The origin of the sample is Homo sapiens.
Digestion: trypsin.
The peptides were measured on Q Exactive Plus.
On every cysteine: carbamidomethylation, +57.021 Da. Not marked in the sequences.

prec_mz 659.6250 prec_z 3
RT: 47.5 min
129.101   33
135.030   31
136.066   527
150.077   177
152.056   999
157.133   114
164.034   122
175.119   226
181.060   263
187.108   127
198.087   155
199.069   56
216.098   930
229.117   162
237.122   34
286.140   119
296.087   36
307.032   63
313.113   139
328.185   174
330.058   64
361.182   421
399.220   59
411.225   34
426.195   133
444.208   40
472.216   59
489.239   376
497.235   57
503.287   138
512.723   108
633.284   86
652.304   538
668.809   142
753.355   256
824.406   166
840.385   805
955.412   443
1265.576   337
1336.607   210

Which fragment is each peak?
175.119 [y1], 198.087 [b2-H2O], 199.069 [b2-NH3], 216.098 [b2], 229.117 [internal ID], 286.140 [internal DVA], 328.185 [internal IDV], 361.182 [y3], 399.220 [internal IDVA], 426.195 [b4-H2O], 444.208 [b4], 472.216 [y4-NH3], 489.239 [y4], 633.284 [y11-H3PO4++], 652.304 [y5], 668.809 [y12-H3PO4++], 753.355 [y6], 840.385 [y7], 955.412 [y8], 1265.576 [y11-H3PO4], 1336.607 [y12-H3PO4]

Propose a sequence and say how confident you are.
  SQIDVALS(ph)QDSTYQGER	99%

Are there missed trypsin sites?
There are none.

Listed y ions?
y1, y3, y4, y5, y6, y7 and y8.

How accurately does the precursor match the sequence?
Calculated m/z: 659.6248; error: +0.4 ppm.

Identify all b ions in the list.
b2 and b4.